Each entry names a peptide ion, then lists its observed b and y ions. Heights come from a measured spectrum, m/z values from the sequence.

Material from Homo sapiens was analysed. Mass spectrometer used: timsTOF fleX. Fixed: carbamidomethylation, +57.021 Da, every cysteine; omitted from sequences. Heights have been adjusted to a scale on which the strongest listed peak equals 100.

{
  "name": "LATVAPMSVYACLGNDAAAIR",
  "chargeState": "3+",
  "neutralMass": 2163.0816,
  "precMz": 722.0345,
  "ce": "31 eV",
  "mz": [501.314,616.341,730.384,787.406,854.911,890.429,1060.520,1131.557],
  "intensity": [87,60,26,41,54,100,35,38],
  "ion": ["y5","y6","y7","y8","y16(2+)","y17(2+)","y10","y11"]
}

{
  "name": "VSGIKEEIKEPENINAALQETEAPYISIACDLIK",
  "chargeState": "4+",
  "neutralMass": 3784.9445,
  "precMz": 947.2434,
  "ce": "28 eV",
  "mz": [488.308,646.850,648.339,682.368,719.376,743.393,746.889,783.922,832.460,919.492,968.523,1032.552,1032.576,1097.073,1247.637,1292.692,1363.729],
  "intensity": [89,64,65,100,38,40,35,43,11,58,32,58,46,43,81,12,36],
  "ion": ["y4","y11(2+)","y5","y12(2+)","y6","b7","y13(2+)","b14(2+)","y7","y8","b18(2+)","b19(2+)","y9","b20(2+)","b23(2+)","y11","y12"]
}

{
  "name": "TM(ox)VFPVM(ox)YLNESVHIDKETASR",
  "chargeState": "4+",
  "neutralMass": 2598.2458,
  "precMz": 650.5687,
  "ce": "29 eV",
  "mz": [528.775,578.309,592.280,686.347,691.348,691.373,743.368,799.910,806.400,838.384,881.442,954.947,954.960,1001.447],
  "intensity": [23,49,57,8,46,28,63,53,17,14,100,21,51,14],
  "ion": ["y9(2+)","y10(2+)","b5","y12(2+)","b6","y6","y13(2+)","y14(2+)","y7","b7","y15(2+)","b16(2+)","y16(2+)","b8"]
}

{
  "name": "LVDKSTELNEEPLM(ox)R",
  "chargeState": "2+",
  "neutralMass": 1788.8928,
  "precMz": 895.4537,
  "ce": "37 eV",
  "mz": [532.291,543.314,661.334,773.404,790.376,886.488,904.419,1000.531,1017.503,1129.573,1146.546,1247.594,1258.616,1334.626],
  "intensity": [100,37,30,45,99,29,33,37,54,23,71,32,63,26],
  "ion": ["y4","b5","y5","b7","y6","b8","y7","b9","y8","b10","y9","y10","b11","y11"]
}

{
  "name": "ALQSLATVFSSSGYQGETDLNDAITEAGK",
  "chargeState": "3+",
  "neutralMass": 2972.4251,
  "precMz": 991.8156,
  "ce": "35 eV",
  "mz": [275.171,400.219,404.214,505.262,513.303,584.340,618.346,624.309,685.388,689.383,717.341,781.371,784.456,804.410,862.902,891.413,918.453,931.525,934.929,978.445,1018.557,1021.961,1031.537,1095.495,1105.589,1145.030,1146.564,1195.553,1231.072,1247.611,1287.614,1376.654,1412.706,1433.675,1540.764],
  "intensity": [38,70,52,59,68,58,31,32,61,17,61,60,58,45,52,98,36,27,51,40,11,35,44,100,32,34,38,8,32,38,36,45,18,58,22],
  "ion": ["y3","b4","y4","y5","b5","b6","y6","y12(2+)","b7","y7","y14(2+)","y15(2+)","b8","y8","y16(2+)","y17(2+)","y9","b9","y18(2+)","y19(2+)","b10","y20(2+)","y10","y21(2+)","b11","y22(2+)","y11","y23(2+)","y24(2+)","y12","y25(2+)","y13","b14","y14","b15"]
}